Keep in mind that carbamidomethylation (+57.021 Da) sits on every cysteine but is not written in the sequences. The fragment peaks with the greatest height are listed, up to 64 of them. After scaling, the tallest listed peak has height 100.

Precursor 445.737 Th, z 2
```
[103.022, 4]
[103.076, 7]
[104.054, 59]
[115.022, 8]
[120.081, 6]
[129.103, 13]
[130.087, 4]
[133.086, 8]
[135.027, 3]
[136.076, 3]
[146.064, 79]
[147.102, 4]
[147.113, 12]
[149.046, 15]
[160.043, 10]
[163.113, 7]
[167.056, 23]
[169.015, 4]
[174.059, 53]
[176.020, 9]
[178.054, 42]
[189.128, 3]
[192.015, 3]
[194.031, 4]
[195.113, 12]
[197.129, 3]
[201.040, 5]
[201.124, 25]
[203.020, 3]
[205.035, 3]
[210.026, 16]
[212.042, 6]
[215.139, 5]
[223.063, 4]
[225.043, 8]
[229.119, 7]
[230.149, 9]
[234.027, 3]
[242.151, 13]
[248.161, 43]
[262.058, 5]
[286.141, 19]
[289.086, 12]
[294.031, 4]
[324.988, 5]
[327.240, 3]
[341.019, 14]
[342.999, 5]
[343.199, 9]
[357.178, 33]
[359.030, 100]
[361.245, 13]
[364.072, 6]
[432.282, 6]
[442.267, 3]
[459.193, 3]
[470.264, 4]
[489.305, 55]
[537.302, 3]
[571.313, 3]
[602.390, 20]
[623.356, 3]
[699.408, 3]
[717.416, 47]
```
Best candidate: [Acetyl]-MDLGAITK 99%
Modifications: acetylation on the N-terminus | Elemental formula: C38H67N9O13S | Calculated mass: 889.4579 Da | Matched intensity: 59% | Protein: Phosphoacetylglucosamine mutase (PGM3, O95394)
Fragment annotation: 104.054 is imm M, 129.103 is y1-18, 130.087 is y1-17, 146.064 is a1, 147.113 is y1, 174.059 is b1, 197.129 is internal-IT-18, 201.124 is internal-DL-28, 215.139 is internal-IT, 229.119 is internal-DL, 230.149 is y2-18, 242.151 is internal-LGA, 248.161 is y2, 286.141 is internal-DLG, 289.086 is b2, 343.199 is internal-GAIT, 357.178 is internal-DLGA, 361.245 is y3, 432.282 is y4, 459.193 is b4, 489.305 is y5, 602.390 is y6, 699.408 is y7-18, 717.416 is y7

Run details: Source species: Homo sapiens. Recorded for this sample: strain: Huh7.5; material: hepatoma cells; treatment: transfected with eYFP-ATZ; extract: GFP-Trap pull-down of eYFP-ATZ. The protease here was trypsin. Tandem mass spectra were obtained by HCD.